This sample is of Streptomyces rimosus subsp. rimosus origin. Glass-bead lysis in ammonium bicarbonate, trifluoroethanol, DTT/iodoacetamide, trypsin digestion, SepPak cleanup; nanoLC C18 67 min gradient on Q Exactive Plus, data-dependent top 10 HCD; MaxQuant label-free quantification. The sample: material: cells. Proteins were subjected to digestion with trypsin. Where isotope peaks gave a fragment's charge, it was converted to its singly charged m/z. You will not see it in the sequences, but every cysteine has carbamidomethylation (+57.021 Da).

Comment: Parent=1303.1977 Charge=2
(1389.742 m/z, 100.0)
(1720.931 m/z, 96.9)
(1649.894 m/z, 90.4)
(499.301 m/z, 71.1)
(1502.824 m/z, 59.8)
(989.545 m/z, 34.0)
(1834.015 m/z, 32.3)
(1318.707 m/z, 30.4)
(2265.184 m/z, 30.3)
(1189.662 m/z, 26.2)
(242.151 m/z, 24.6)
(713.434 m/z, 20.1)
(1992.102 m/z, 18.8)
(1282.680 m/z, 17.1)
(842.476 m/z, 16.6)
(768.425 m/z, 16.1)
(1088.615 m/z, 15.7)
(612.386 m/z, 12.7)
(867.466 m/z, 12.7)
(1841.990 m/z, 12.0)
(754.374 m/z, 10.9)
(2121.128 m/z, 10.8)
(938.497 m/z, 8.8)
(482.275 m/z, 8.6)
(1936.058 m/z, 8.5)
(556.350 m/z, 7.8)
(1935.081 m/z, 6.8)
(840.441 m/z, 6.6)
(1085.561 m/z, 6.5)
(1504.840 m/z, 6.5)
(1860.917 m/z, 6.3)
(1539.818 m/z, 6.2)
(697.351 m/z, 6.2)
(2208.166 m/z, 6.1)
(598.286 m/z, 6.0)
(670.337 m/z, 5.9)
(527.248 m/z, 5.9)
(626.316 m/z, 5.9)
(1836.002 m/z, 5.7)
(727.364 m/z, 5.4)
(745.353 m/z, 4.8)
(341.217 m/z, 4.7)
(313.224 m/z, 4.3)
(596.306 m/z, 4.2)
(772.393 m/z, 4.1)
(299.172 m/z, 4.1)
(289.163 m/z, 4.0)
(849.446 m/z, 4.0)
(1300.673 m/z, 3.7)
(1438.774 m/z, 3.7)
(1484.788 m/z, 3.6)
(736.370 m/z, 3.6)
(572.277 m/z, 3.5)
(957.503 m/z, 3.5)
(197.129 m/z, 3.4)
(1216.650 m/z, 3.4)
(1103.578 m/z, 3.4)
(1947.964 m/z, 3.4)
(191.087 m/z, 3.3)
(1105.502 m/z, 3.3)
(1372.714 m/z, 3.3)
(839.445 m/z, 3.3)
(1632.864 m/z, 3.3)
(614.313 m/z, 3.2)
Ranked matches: {"GLAVGSEGTLAFIAETVFETLPLNR": "99%"}
Chemical formula: C118H189N29O37 | Calculated monoisotopic mass: 2604.3799 Da | Share of listed intensity explained: 81% | Protein: D-lactate dehydrogenase (cytochrome) (SRIMR7_04535, A0ABY3YUR1) | Measured neutral mass: 2604.381 Da
Assigned peaks:
1389.742  y12
1720.931  y15
1649.894  y14
499.301  y4
1502.824  y13
989.545  y8
1834.015  y16
1318.707  y11
2265.184  y21
1189.662  y10
242.151  b3
713.434  y6
1992.102  y18
842.476  y7
1088.615  y9
612.386  y5
867.466  b10-18
754.374  b9-18
2121.128  y19
938.497  b11-18
482.275  y4-17
1935.081  y17
1085.561  b12-18
2208.166  y20
341.217  b4
313.224  a4
596.306  b7-18
772.393  b9
289.163  y2
1103.578  b12
1372.714  y12-17
1632.864  y14-17
614.313  b7